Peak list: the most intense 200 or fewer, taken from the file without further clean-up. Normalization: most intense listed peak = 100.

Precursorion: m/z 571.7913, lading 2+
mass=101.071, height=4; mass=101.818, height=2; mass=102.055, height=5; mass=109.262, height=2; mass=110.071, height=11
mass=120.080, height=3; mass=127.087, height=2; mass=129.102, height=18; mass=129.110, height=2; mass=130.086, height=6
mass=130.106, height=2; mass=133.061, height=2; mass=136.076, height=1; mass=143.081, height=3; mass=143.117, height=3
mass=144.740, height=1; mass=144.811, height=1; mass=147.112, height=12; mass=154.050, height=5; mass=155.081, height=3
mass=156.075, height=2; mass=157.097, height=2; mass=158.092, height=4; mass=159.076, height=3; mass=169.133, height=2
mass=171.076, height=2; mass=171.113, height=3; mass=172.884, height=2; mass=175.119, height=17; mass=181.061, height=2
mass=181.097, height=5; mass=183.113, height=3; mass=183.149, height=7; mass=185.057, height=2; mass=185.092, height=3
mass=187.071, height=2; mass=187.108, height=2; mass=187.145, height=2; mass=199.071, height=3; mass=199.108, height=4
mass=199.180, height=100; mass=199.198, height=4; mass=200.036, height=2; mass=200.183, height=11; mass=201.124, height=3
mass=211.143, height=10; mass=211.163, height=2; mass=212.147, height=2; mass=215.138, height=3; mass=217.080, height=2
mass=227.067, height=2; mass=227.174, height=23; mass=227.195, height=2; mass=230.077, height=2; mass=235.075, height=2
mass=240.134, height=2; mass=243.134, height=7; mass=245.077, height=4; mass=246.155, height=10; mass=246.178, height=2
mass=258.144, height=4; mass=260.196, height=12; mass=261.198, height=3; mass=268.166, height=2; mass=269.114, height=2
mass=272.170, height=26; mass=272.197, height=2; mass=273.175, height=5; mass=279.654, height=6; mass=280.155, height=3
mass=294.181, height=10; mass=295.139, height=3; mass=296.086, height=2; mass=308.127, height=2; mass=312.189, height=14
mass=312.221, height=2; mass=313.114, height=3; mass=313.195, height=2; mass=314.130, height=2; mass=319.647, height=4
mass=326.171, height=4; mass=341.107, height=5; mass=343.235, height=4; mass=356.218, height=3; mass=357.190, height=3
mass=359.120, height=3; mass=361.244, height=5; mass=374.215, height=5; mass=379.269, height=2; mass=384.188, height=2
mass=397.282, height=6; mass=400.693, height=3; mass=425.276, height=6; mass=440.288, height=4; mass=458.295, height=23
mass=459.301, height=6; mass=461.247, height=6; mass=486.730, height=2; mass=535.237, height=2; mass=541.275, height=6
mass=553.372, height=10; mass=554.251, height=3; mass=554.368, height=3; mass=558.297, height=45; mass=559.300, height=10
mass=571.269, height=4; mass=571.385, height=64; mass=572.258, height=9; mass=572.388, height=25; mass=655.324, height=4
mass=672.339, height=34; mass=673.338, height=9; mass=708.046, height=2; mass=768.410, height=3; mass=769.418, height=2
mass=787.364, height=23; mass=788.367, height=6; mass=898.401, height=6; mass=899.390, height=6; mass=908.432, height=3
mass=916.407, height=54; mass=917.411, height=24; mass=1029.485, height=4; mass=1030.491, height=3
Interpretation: LIEDNPSQAR 99%
Modifications: none
Elemental formula: C47H79N15O18
Share of listed intensity explained: 51%
Cleavages seen: 9 of 9
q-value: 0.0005
Residues the ladder does not order: none
Interpreted peaks: y1 175.119, y2 246.155, y3 374.215, y4 461.247, y5 558.297, y5^2+ 279.654, y6 672.339, y7 787.364, y8 916.407, y9 1029.485, b2 227.174, b3 356.218, y1-NH3 158.092, y3-NH3 357.190, y5-NH3 541.275, y8-H2O 898.401, y8-NH3 899.390, a2 199.180, internal-PS-CO 157.097, internal-PS 185.092, internal-IE-CO 215.138, internal-ED-CO 217.080, internal-ED-H2O 227.067, internal-DN 230.077, internal-IE 243.134, internal-ED 245.077, internal-EDN-H2O 341.107, internal-EDN 359.120, internal-PSQA 384.188, immonium Q 101.071, immonium E 102.055, a2 M+1 200.183, y5^2+ M+1 280.155, y5 M+1 559.300, y6 M+1 673.338, y7 M+1 788.367, y8 M+1 917.411, y9 M+1 1030.491

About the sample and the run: Protease: trypsin. Fragmentation by HCD; spectra measured on Q Exactive.